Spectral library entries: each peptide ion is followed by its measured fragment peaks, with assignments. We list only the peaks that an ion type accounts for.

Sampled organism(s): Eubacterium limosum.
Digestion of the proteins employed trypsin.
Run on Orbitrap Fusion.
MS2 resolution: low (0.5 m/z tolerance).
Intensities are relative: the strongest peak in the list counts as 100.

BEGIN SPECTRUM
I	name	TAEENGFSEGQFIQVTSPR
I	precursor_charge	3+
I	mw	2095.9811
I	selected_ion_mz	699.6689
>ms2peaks
• '272.17' '9' y2
• '341.19' '5' y3-H2O
• '359.13' '55' y3
• '360.15' '8' y3+i
• '460.29' '13' y4
• '461.25' '2' y4+i
• '559.29' '7' y5
• '560.29' '2' y5+i
• '649.48' '9' b12(2+)
• '674.77' '6' y12(2+)
• '749.32' '7' b7
• '770.00' '8' b14(2+)
• '800.44' '4' y7
• '819.57' '32' b15(2+)
• '860.96' '15' b16-H2O(2+)
• '870.04' '100' b16(2+)
• '904.48' '25' b17-H2O(2+)
• '913.59' '8' b17(2+)
• '947.58' '3' y8
• '1150.36' '2' b11
• '1297.45' '2' b12
• '1410.63' '3' b13
END SPECTRUM
Posterior probability: 0.99

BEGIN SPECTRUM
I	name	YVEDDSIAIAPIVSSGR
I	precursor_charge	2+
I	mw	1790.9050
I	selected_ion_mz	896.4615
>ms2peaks
• '406.21' '6' y4
• '507.12' '7' b4
• '622.37' '4' b5
• '709.39' '4' b6
• '715.53' '68' y7
• '716.60' '21' y7+i
• '765.76' '6' y15(2+)
• '786.57' '100' y8
• '787.45' '29' y8+i
• '804.41' '13' b7-H2O
• '805.31' '7' b7-H2O+i
• '822.51' '14' b7
• '875.47' '16' b8-H2O
• '876.49' '4' b8-H2O+i
• '970.57' '59' y10
• '988.39' '13' b9-H2O
• '989.59' '5' b9-H2O+i
• '1006.47' '50' b9
• '1007.55' '13' b9+i
• '1059.42' '9' b10-H2O
• '1077.69' '27' b10
• '1078.55' '5' b10+i
• '1083.76' '10' y11
• '1287.81' '7' b12
• '1386.77' '8' b13
• '1387.57' '5' b13+i
END SPECTRUM
Posterior probability: 0.99

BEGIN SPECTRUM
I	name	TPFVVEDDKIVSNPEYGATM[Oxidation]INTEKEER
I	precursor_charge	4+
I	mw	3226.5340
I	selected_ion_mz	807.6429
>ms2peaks
• '346.24' '5' b3
• '445.29' '8' b4
• '595.42' '30' y15(3+)
• '622.38' '5' b11(2+)
• '697.95' '20' y12(2+)
• '722.93' '8' b13(2+)
• '779.50' '29' y13(2+)
• '788.35' '9' b7
• '789.33' '5' b7+i
• '843.85' '5' y14(2+)
• '852.67' '8' y22(3+)
• '892.53' '100' y15(2+)
• '895.76' '19' y23(3+)
• '928.66' '80' y24(3+)
• '949.58' '16' y16(2+)
• '961.58' '23' y25(3+)
• '993.17' '38' y17(2+)
• '1010.68' '47' y26(3+)
• '1042.66' '23' y18(2+)
• '1099.13' '15' y19(2+)
• '1243.65' '5' b11
• '1444.66' '5' b13
END SPECTRUM
Posterior probability: 0.99

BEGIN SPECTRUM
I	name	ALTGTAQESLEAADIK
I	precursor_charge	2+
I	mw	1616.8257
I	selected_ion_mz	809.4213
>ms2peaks
• '375.32' '11' y3
• '446.47' '9' y4
• '488.29' '6' y9(2+)
• '497.31' '10' b6-H2O
• '517.32' '18' y5
• '646.49' '12' y6
• '647.42' '5' y6+i
• '708.63' '16' y14-H2O(2+)
• '717.76' '59' y14(2+)
• '759.52' '9' y7
• '772.54' '10' b8
• '800.62' '100' prec-H2O(2+)
• '846.57' '21' y8
• '847.54' '10' y8+i
• '954.50' '10' b10-H2O
• '972.48' '6' b10
• '975.59' '17' y9
• '976.57' '8' y9+i
• '1101.49' '7' b11
• '1103.64' '18' y10
• '1104.68' '12' y10+i
• '1172.62' '9' b12
• '1174.71' '16' y11
• '1175.66' '8' y11+i
• '1225.67' '7' b13-H2O
• '1243.72' '12' b13
• '1244.72' '5' b13+i
• '1275.75' '6' y12
• '1332.77' '10' y13
• '1333.70' '6' y13+i
• '1358.73' '5' b14
• '1471.79' '7' b15
END SPECTRUM
Posterior probability: 0.99

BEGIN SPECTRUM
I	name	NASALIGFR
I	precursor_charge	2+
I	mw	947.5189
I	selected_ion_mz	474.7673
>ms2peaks
• '186.03' '11' b2
• '273.17' '4' b3
• '322.16' '6' y2
• '326.02' '8' b4-H2O
• '344.17' '3' b4
• '379.16' '33' y3
• '380.14' '4' y3+i
• '382.20' '33' y7(2+)
• '417.69' '20' y8(2+)
• '457.21' '15' b5
• '458.36' '4' b5+i
• '465.92' '100' prec-H2O(2+)
• '492.24' '18' y4
• '493.33' '4' y4+i
• '553.29' '6' b6-NH3
• '570.31' '13' b6
• '571.33' '6' b6+i
• '605.34' '12' y5
• '627.41' '3' b7
• '676.38' '15' y6
• '677.39' '6' y6+i
• '763.42' '49' y7
• '764.41' '26' y7+i
END SPECTRUM
Posterior probability: 0.99